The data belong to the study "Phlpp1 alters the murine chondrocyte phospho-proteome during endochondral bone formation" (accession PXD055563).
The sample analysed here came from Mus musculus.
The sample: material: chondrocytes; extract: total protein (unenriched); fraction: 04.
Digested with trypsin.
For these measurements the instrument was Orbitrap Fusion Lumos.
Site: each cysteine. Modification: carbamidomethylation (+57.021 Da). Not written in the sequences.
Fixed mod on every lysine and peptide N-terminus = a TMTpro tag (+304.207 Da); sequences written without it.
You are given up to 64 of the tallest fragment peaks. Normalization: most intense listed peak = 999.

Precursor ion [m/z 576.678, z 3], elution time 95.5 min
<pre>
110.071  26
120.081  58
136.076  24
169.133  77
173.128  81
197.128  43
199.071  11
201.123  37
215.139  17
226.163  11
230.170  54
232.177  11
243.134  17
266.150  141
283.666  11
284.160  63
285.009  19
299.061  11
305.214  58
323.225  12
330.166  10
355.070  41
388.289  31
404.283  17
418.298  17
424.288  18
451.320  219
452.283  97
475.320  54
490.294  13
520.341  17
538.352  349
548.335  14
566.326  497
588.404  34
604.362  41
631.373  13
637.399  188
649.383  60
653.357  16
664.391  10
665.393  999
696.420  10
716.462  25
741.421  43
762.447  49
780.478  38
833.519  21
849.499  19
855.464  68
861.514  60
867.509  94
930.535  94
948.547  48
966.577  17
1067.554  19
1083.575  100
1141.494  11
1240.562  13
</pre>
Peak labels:
m/z 451.320: y1 +K
m/z 226.163: y1^2
m/z 538.352: y2 +S
m/z 780.478: y4 +LE
m/z 867.509: y5 +S
m/z 966.577: y6 +V
m/z 452.283: b1 +F
m/z 566.326: b2 +N
m/z 665.393: b3 +V
m/z 762.447: b4 +P
m/z 861.514: b5 +V
m/z 948.547: b6 +S
m/z 520.341: y2-18
m/z 649.383: y3-18
m/z 849.499: y5-18
m/z 930.535: b6-18
m/z 424.288: a1
m/z 637.399: a3
m/z 833.519: a5
m/z 169.133: int. VP-28
m/z 173.128: int. SL-28
m/z 197.128: int. VP
m/z 201.123: int. SL
m/z 215.139: int. LE-28
m/z 243.134: int. LE
m/z 266.150: int. PVS-18
m/z 284.160: int. PVS
m/z 330.166: int. SLE
m/z 120.081: Imm-F
m/z 305.214: cleaved tag
Rank 1: FNVPVSLESK, 99%
Calculated monoisotopic mass: 1727.0115 Da; Explained intensity: 82%; Protein: SAP domain-containing ribonucleoprotein (Sarnp, Q9D1J3); Measured neutral mass: 1727.012 Da; Order taken from the database: L7-E8